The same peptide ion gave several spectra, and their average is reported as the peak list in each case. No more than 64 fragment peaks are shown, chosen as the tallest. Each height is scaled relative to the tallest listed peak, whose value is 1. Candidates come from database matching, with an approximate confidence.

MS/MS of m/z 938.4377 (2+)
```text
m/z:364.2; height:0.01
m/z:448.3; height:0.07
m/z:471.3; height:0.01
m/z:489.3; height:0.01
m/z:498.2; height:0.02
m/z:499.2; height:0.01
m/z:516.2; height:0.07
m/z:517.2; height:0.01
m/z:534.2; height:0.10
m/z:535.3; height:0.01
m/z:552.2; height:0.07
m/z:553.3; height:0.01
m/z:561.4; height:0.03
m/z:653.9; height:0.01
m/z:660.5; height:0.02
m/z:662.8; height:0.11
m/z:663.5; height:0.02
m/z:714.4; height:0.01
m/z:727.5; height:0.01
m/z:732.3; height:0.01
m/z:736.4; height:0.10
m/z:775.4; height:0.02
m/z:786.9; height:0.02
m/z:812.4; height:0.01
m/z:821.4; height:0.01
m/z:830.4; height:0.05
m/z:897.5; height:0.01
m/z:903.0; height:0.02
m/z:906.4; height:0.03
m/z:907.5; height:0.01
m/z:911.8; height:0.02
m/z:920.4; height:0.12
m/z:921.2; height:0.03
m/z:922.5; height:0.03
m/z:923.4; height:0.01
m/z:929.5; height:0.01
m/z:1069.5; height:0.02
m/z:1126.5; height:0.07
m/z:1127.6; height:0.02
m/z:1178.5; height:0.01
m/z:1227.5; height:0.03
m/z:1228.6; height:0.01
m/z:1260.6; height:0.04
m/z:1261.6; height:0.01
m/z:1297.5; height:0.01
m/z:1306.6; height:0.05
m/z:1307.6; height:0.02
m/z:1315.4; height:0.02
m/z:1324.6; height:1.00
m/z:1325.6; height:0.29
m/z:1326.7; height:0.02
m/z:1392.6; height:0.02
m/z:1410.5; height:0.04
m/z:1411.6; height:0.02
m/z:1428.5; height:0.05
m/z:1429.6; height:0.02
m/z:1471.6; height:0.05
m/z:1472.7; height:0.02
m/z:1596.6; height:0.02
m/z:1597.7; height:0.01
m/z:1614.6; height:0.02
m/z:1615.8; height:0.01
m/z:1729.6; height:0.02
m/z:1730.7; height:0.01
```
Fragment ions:
y4	448.3
y5 +I	561.4
y8 +M[Oxidation]DV	922.5
y9 +F	1069.5
y10 +G	1126.5
y11 +T	1227.5
y12 +P	1324.6
y12++	662.8
y13 +F	1471.6
y13++	736.4
y14++ +T	786.9
y15++ +S	830.4
b5	552.2
b13	1428.5
b15 +SV	1614.6
y12-H2O	1306.6
b5-H2O	534.2
b13-H2O	1410.5
b15-H2O	1596.6
b5-H2O 13C	535.3
b5 13C	553.3
y8 13C	923.4
y10 13C	1127.6
y11 13C	1228.6
y12 13C	1325.6
b13-H2O 13C	1411.6
b13 13C	1429.6
y13 13C	1472.7
b15-H2O 13C	1597.7
Proposed peptides:
1. TDSTFPTGFM[Oxidation]DVISVDK: very strong
Mods: oxidation on M10
Elemental formula: C82H126N18O30S
Backbone bonds with an ion: 11 of 16
From protein: Small ribosomal subunit protein eS4C (rps403, Q9P4W9)
Position in protein: 78-94
Taxon: Schizosaccharomyces pombe
Order not shown by the fragments: T1-D2, M10-V12, S14-V15, D16-K17

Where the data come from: Taxon: Schizosaccharomyces pombe. Fragmentation: CID. The fragment scans are low resolution (about ±0.5 m/z).